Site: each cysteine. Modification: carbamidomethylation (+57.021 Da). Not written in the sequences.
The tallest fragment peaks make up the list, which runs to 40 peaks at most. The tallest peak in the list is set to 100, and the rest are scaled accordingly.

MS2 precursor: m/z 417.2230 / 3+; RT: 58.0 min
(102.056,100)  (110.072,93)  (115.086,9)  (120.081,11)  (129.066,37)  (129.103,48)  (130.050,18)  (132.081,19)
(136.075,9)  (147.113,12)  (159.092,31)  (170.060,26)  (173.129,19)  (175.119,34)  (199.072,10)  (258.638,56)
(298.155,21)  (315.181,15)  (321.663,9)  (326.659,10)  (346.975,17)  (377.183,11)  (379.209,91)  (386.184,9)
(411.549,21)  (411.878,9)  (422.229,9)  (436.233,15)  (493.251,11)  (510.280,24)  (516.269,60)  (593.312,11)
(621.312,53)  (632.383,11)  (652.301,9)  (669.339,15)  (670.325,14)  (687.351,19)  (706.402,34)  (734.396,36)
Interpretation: [Gln->pyro-Glu]-QPARGQIHGFR (99%)
Chemical formula: C55H84N20O14
Explained intensity: 52%
Bond coverage: 6 of 10
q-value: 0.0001
Fragment matches: 110.072 immonium H, 379.209 y(3), 516.269 y(4), 258.638 y(4)(2+), 621.312 b(6), 734.396 b(7), 706.402 a(7), 175.119 y(1), 510.280 int(PARGQ), 411.549 parent-17(3+), 436.233 b(4), 315.181 y(5)(2+), 120.081 immonium F, 493.251 b(5)

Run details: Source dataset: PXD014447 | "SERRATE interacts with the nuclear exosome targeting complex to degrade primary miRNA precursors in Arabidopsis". This one is from Arabidopsis thaliana. Digest: trypsin. MS used: Q Exactive.